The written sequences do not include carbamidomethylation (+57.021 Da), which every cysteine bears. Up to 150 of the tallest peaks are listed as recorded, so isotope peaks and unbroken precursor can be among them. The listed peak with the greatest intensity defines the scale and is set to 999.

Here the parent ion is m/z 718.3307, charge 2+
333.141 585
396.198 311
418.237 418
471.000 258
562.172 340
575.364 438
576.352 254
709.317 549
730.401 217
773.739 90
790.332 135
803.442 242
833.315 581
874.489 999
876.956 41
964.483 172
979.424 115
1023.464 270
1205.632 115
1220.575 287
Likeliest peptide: SDDDEALDISSIR [0.60]
Precursor neutral mass: 1434.647 Da
Fragment ions:
| m/z | ion |
|---|---|
| 562.17 | b5 |
| 709.32 | precursor-H2O++ |
| 874.49 | y8 |

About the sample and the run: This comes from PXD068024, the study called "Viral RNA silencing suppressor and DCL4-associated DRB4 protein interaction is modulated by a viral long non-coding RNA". Sampled organism(s): Nicotiana benthamiana. Enzyme: trypsin.